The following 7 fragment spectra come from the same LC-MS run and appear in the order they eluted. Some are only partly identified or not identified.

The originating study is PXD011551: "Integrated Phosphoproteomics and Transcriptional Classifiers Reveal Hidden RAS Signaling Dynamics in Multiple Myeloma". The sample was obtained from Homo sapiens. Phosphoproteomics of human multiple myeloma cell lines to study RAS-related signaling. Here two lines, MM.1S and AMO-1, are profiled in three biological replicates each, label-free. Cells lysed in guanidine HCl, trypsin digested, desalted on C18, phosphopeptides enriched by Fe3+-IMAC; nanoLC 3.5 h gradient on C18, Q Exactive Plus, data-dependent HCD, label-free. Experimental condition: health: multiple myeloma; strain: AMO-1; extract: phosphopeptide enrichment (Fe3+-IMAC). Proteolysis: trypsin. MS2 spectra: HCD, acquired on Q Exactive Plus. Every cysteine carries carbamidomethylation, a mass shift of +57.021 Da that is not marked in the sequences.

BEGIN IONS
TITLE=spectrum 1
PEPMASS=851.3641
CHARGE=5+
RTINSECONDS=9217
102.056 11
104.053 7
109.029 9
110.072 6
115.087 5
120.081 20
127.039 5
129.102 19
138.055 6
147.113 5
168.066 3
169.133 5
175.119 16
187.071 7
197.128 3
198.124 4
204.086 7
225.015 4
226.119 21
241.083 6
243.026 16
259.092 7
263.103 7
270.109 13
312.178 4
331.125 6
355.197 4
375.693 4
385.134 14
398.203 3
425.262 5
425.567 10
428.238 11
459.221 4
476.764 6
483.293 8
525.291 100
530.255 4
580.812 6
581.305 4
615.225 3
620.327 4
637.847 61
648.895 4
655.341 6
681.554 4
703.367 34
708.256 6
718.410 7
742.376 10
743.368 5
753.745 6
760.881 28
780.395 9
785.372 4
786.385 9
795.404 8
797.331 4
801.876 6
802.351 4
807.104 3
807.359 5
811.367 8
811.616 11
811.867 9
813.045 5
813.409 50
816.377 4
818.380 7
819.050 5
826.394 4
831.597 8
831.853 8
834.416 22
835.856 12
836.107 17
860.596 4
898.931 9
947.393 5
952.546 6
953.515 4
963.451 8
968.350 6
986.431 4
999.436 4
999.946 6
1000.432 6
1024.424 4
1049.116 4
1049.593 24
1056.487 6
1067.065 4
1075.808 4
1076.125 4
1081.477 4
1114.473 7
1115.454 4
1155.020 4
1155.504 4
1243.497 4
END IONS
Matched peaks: {"175.119": "y(1) +R", "312.178": "y(2) +H", "425.262": "y(3) +L", "718.410": "y(6) +GHV", "428.238": "y(7)++ +H", "476.764": "y(8)++ +P", "525.291": "y(9)++ +P", "637.847": "y(11)++ +PQ", "425.567": "y(11)+++", "703.367": "y(12)++ +M", "760.881": "y(13)++ +D", "834.416": "y(14)++ +F", "898.931": "y(15)++ +E", "963.451": "y(16)++ +E", "1056.487": "y(18)++ +GE", "331.125": "b(4)", "459.221": "b(5) +K", "655.341": "b(7) +PV", "742.376": "b(8) +S", "813.409": "b(9) +A", "580.812": "y(10)-NH3++", "1155.020": "y(20)-H3PO4++", "795.404": "b(9)-H2O", "398.203": "b(9)-H2O++", "1243.497": "b(24)-H3PO4++", "169.133": "PV-CO internal", "187.071": "GE internal", "197.128": "PV internal", "198.124": "PQ-CO internal", "226.119": "PQ internal", "241.083": "EE-H2O internal", "259.092": "EE internal", "263.103": "FD internal", "270.109": "PGD internal", "355.197": "EKP internal", "385.134": "PGDD internal", "615.225": "PGDDTE internal", "102.056": "immonium E", "104.053": "immonium M", "110.072": "immonium H", "120.081": "immonium F"}
Proposed sequence: GSGEKPVSAPGDDTES(ph)LHS(ph)QGEEEFDMPQPPHGHVLHR with an M+2 precursor
Confidence: 50%
Runners-up: GSGEKPVSAPGDDT(ph)ESLHS(ph)QGEEEFDMPQPPHGHVLHR with an M+2 precursor - 30%; GSGEKPVSAPGDDT(ph)ES(ph)LHSQGEEEFDMPQPPHGHVLHR with an M+2 precursor - 15%
Same sequence; the site is what is uncertain.
Protein match: TP53-binding protein 1 (TP53BP1, Q12888); Residues: 1201-1238; Organism: Homo sapiens; Neutral mass: 4251.784 Da (M+2 peak)

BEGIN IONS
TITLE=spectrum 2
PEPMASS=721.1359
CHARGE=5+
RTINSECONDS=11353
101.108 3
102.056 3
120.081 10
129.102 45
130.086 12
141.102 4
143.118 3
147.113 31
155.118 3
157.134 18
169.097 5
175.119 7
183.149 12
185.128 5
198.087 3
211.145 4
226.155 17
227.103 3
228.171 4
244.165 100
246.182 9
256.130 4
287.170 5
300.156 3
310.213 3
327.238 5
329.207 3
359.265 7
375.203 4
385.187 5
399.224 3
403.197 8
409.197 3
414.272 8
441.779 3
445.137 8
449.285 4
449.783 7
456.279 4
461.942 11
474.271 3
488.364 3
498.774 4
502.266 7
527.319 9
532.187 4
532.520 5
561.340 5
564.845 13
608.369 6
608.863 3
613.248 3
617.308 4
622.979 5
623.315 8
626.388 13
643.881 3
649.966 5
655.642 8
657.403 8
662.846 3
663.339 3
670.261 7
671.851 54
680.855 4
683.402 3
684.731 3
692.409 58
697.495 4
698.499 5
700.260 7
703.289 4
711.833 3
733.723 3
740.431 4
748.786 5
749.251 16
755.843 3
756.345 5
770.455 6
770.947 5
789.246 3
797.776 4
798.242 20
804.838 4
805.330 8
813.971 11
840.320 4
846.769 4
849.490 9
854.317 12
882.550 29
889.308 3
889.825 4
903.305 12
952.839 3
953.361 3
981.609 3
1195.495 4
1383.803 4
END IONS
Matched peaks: {"175.119": "y(1) +R", "657.403": "y(6)", "329.207": "y(6)++", "882.550": "y(8) +PK", "441.779": "y(8)++", "981.609": "y(9) +V", "564.845": "y(10)++ +F", "608.369": "y(11)++ +S", "643.881": "y(12)++ +A", "1383.803": "y(13) +P", "692.409": "y(13)++", "461.942": "y(13)+++", "770.455": "y(15)++ +GV", "813.971": "y(16)++ +S", "849.490": "y(17)++ +A", "409.197": "b(3) +RHD", "733.723": "b(12)++", "798.242": "b(13)++ +E", "846.769": "b(14)++ +P", "903.305": "b(15)++ +L", "952.839": "b(16)++ +V", "683.402": "y(13)-H2O++", "684.731": "b(12)-H3PO4++", "749.251": "b(13)-H3PO4++", "789.246": "b(13)-H2O++", "797.776": "b(14)-H3PO4++", "854.317": "b(15)-H3PO4++", "256.130": "PAS internal", "310.213": "PLV internal", "403.197": "PASF internal", "502.266": "PASFV internal", "101.108": "immonium K", "102.056": "immonium E", "120.081": "immonium F"}
Proposed sequence: RHDS(ph)S(ph)GSGHS(ph)AFEPLVASGVPASFVPKPGSLKR
Confidence: 30%
Runners-up: RHDS(ph)SGS(ph)GHS(ph)AFEPLVASGVPASFVPKPGSLKR - 30%; RHDSS(ph)GS(ph)GHS(ph)AFEPLVASGVPASFVPKPGSLKR - 25%; RHDS(ph)S(ph)GS(ph)GHSAFEPLVASGVPASFVPKPGSLKR - 10%
Same sequence; the site is what is uncertain.
Protein match: Nuclear envelope pore membrane protein POM 121C (POM121C, A8CG34); Residues: 319-351; Organism: Homo sapiens; Neutral mass: 3600.643 Da

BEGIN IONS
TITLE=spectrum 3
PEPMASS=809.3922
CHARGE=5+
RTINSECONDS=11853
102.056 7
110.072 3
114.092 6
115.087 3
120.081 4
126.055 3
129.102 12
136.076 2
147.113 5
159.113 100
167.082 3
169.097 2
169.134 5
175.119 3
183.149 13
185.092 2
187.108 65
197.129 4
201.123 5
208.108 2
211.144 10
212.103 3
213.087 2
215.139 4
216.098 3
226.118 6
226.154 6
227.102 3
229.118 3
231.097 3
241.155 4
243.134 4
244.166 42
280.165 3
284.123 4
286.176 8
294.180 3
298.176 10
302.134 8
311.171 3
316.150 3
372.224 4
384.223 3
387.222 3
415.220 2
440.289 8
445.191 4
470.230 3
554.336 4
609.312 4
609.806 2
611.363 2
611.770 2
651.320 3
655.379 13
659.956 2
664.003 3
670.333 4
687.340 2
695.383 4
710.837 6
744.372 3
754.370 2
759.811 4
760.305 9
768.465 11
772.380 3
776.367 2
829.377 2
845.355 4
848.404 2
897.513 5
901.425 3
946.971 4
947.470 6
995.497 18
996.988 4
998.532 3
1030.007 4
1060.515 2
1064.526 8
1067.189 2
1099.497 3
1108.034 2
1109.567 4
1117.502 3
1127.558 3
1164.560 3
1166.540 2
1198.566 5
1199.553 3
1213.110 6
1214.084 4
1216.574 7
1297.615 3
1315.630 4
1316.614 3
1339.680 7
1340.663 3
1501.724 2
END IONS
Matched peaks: {"147.113": "y(1) +K", "244.166": "y(2) +P", "440.289": "y(4) +PV", "554.336": "y(5) +N", "655.379": "y(6) +T", "768.465": "y(7) +I", "897.513": "y(8) +E", "998.532": "y(9) +T", "1339.680": "y(12) +PDE", "670.333": "y(12)++", "946.971": "y(17)++", "995.497": "y(18)++ +P", "664.003": "y(18)+++", "187.108": "b(2) +SV", "286.176": "b(3) +V", "1315.630": "b(13)", "1501.724": "b(15) +SV", "129.102": "y(1)-H2O", "226.154": "y(2)-H2O", "1109.567": "y(10)-H2O", "1030.007": "y(19)-H3PO4++", "169.097": "b(2)-H2O", "470.230": "b(5)-H2O", "1297.615": "b(13)-H2O", "159.113": "a(2)", "169.134": "VP-CO internal", "183.149": "PL-CO internal", "185.092": "PD-CO internal", "197.129": "VP internal", "201.123": "LS internal", "211.144": "PL internal", "212.103": "NP internal", "213.087": "PD internal", "215.139": "IT internal", "216.098": "TN internal", "229.118": "DL internal", "231.097": "ET internal", "243.134": "LE internal", "280.165": "PLS-H2O internal", "284.123": "VSD-H2O internal", "294.180": "PVP internal", "298.176": "PLS internal", "302.134": "VSD internal", "311.171": "NPV internal", "316.150": "SDL internal", "372.224": "VKGS internal", "415.220": "VSDL internal", "445.191": "SDLE internal", "102.056": "immonium E", "110.072": "immonium H", "120.081": "immonium F", "947.470": "y(17)++ iso1"}
Proposed sequence: SVVSDLEADDVKGSVPLSSS(ph)PPATHFPDETEITNPVPK with an M+1 precursor
Confidence: 75%
Runners-up: SVVSDLEADDVKGSVPLS(ph)SSPPATHFPDETEITNPVPK with an M+1 precursor - 5%
Same sequence; the site is what is uncertain.
Neutral mass: 4041.925 Da (M+1 peak)

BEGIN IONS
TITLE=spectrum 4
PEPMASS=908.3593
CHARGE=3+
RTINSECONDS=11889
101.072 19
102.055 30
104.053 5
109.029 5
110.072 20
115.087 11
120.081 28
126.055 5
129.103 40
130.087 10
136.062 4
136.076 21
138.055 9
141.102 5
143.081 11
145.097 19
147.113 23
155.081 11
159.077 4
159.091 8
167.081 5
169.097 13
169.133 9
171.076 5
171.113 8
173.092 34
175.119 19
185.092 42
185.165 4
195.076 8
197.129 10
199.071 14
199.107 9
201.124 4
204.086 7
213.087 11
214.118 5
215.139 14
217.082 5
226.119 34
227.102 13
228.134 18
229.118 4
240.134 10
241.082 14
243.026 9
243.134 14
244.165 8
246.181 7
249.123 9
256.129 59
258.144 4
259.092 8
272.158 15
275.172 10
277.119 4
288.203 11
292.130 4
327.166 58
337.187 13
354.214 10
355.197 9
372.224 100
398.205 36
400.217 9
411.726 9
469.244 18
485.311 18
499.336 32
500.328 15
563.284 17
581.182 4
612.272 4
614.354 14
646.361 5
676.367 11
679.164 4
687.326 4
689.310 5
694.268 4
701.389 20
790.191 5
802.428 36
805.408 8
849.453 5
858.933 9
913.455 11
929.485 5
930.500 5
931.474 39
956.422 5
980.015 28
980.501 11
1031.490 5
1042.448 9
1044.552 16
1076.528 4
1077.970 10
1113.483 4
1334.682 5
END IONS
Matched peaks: {"147.113": "y(1) +K", "275.172": "y(2) +Q", "372.224": "y(3) +P", "485.311": "y(4) +L", "614.354": "y(5) +E", "701.389": "y(6) +S", "802.428": "y(7) +T", "931.474": "y(8) +E", "1044.552": "y(9) +I", "173.092": "b(2) +TA", "272.158": "b(3) +V", "400.217": "b(4) +Q", "563.284": "b(5) +Y", "676.367": "b(6) +I", "805.408": "b(7) +E", "129.103": "y(1)-H2O", "130.087": "y(1)-NH3", "258.144": "y(2)-NH3", "354.214": "y(3)-H2O", "355.197": "y(3)-NH3", "913.455": "y(8)-H2O", "155.081": "b(2)-H2O", "145.097": "a(2)", "244.165": "a(3)", "101.072": "immonium Q", "102.055": "immonium E", "136.076": "immonium Y"}
Proposed sequence: TAVQYIES(ph)S(ph)DS(ph)EEIETSELPQK
Confidence: 95%
Calculated monoisotopic mass: 2722.0589 Da; Precursor mass error: -1.0 ppm; Protein match: Helicase-like transcription factor (HLTF, Q14527); Residues: 390-411; Organism: Homo sapiens; Neutral mass: 2722.056 Da

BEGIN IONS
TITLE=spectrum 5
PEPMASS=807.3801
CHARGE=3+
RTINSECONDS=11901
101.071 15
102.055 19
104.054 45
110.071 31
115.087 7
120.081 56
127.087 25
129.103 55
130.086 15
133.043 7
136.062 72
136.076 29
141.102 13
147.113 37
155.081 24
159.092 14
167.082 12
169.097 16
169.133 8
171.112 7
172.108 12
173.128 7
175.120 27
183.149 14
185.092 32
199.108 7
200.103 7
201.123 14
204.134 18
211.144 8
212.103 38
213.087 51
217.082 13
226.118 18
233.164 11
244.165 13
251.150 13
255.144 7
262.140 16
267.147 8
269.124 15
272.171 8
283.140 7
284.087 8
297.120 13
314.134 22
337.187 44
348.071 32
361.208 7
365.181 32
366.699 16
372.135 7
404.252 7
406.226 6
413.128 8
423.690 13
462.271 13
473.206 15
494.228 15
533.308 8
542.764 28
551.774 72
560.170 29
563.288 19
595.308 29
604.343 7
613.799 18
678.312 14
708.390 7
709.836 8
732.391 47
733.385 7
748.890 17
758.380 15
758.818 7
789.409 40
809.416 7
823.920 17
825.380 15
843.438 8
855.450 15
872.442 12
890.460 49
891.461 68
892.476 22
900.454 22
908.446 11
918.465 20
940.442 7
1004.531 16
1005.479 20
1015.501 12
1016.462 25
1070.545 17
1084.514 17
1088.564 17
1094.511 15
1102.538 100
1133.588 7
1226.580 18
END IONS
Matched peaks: {"147.113": "y(1) +K", "204.134": "y(2) +G", "404.252": "y(4) +SL", "732.391": "y(8)", "366.699": "y(8)++", "789.409": "y(9) +G", "890.460": "y(10) +T", "1005.479": "y(11) +D", "1102.538": "y(12) +P", "551.774": "y(12)++", "129.103": "y(1)-H2O", "130.086": "y(1)-NH3", "872.442": "y(10)-H2O", "542.764": "y(12)-H2O++", "918.465": "b(11)-H3PO4", "1088.564": "b(13)-H3PO4", "212.103": "GPG internal", "314.134": "PDT internal", "462.271": "PPGPI internal", "533.308": "PPGPIA internal", "104.054": "immonium M", "891.461": "y(10) iso1"}
Proposed sequence: GSST(ph)PPGPIAALGMPDTGPGSSSLGK with an M+1 precursor
Confidence: 60%
Runners-up: GSS(ph)TPPGPIAALGMPDTGPGSSSLGK with an M+1 precursor - 20%; GS(ph)STPPGPIAALGMPDTGPGSSSLGK with an M+1 precursor - 5%
Same sequence; the site is what is uncertain.
Protein match: FYVE, RhoGEF and PH domain-containing protein 3 (FGD3, Q5JSP0); Residues: 6-31; Organism: Homo sapiens; Neutral mass: 2419.118 Da (M+1 peak)

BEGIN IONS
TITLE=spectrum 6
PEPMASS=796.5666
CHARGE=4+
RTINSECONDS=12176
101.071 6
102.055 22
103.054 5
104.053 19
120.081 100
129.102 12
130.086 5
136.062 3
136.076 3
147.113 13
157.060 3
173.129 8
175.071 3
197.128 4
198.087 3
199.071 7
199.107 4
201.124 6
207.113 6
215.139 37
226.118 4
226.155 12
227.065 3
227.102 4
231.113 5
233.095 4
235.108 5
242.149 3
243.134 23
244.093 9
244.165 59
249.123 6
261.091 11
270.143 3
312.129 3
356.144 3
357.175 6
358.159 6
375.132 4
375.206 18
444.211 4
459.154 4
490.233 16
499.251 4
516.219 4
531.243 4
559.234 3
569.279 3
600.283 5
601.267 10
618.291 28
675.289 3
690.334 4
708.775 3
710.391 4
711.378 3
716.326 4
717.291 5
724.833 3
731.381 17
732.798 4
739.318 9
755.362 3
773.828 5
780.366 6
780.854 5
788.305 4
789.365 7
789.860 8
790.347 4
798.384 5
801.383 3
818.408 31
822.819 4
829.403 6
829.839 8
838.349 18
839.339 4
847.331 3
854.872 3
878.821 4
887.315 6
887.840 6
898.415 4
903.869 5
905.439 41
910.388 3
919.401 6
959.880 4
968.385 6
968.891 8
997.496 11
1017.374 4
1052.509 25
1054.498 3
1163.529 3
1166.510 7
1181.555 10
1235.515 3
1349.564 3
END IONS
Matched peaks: {"147.113": "y(1) +K", "244.165": "y(2) +P", "375.206": "y(3) +M", "490.233": "y(4) +D", "618.291": "y(5) +Q", "731.381": "y(6) +L", "818.408": "y(7) +S", "905.439": "y(8) +S", "1052.509": "y(9) +F", "1181.555": "y(10) +E", "243.134": "b(2) +LE", "358.159": "b(3) +D", "829.403": "b(7)", "1166.510": "b(10) +S(ph)VA", "788.305": "b(13)++ +S(ph)NQ", "129.102": "y(1)-H2O", "130.086": "y(1)-NH3", "226.155": "y(2)-H2O", "600.283": "y(5)-H2O", "601.267": "y(5)-NH3", "801.383": "y(7)-NH3", "1163.529": "y(10)-H2O", "997.496": "b(9)-H3PO4", "499.251": "b(9)-H3PO4++", "1349.564": "b(12)-H3PO4", "675.289": "b(12)-H3PO4++", "739.318": "b(13)-H3PO4++", "822.819": "b(14)-H3PO4++", "1017.374": "b(17)-H3PO4++", "215.139": "a(2)", "157.060": "SS-H2O internal", "173.129": "SL-CO internal", "175.071": "SS internal", "201.124": "SL internal", "207.113": "FS-CO internal", "233.095": "EM-CO internal", "235.108": "FS internal", "242.149": "LQ internal", "244.093": "QD internal", "261.091": "EM internal", "357.175": "LQD internal", "375.132": "QDM internal", "444.211": "SLQD internal", "101.071": "immonium Q", "102.055": "immonium E", "104.053": "immonium M", "120.081": "immonium F"}
Proposed sequence: LEDSEVRS(ph)VAS(ph)NQS(ph)EMEFSSLQDMPK
Confidence: 80%
Runners-up: LEDS(ph)EVRSVAS(ph)NQS(ph)EMEFSSLQDMPK - 15%
Same sequence; the site is what is uncertain.
Protein match: Cell cycle and apoptosis regulator protein 2 (CCAR2, Q8N163); Residues: 668-693; Organism: Homo sapiens; Neutral mass: 3182.237 Da

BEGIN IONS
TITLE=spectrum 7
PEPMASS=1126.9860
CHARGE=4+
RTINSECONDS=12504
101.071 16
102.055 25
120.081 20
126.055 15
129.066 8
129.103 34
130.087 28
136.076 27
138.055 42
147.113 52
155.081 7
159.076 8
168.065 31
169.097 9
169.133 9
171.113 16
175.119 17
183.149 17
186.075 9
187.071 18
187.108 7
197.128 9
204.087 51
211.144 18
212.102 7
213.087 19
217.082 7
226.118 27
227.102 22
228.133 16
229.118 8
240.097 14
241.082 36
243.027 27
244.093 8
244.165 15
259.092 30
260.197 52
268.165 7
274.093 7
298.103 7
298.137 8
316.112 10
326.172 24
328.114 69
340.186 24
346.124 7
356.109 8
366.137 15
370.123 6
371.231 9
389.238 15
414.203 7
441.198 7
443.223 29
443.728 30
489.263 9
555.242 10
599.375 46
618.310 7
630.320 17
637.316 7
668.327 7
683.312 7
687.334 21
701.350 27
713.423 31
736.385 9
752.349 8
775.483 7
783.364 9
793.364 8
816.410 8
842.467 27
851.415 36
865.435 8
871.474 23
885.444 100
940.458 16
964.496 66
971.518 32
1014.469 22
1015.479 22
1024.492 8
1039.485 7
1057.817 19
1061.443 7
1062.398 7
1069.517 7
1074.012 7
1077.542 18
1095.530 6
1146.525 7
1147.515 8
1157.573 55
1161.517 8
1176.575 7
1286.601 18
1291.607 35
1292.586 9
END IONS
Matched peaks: {"147.113": "y(1) +K", "260.197": "y(2) +I", "389.238": "y(3) +E", "599.375": "y(5) +PL", "713.423": "y(6) +N", "842.467": "y(7) +E", "1157.573": "y(10) +GEE", "1286.601": "y(11) +E", "197.128": "b(2) +VP", "326.172": "b(3) +E", "736.385": "b(7)", "851.415": "b(8) +D", "964.496": "b(9) +L", "1176.575": "b(11) +PD", "1291.607": "b(12) +D", "129.103": "y(1)-H2O", "130.087": "y(1)-NH3", "371.231": "y(3)-H2O", "169.133": "a(2)", "244.093": "GGE internal", "298.103": "EEG-H2O internal", "316.112": "EEG internal", "328.114": "PDD internal", "340.186": "PLE internal", "441.198": "DLPD internal", "555.242": "PDDLN internal", "637.316": "PEPEAL internal", "668.327": "PDDLNL internal", "102.055": "immonium E"}
Proposed sequence: VPEPEALDLPDDLNLDSEDKN(deam)GGEDT(ph)DNEEGEEENPLEIK with an M+1 precursor
Confidence: 40%
Runners-up: VPEPEALDLPDDLNLDS(ph)EDKNGGEDTDNEEGEEENPLEIK with an M+2 precursor - 30%; VPEPEALDLPDDLNLDSEDKNGGEDT(ph)DNEEGEEENPLEIK with an M+2 precursor - 10%; VPEPEALDLPDDLNLDSEDKNGGEDT(ph)DN(deam)EEGEEENPLEIK with an M+1 precursor - 10%
Protein match: Midasin (MDN1, Q9NU22); Residues: 4873-4912; Organism: Homo sapiens; Neutral mass: 4503.915 Da (M+1 peak)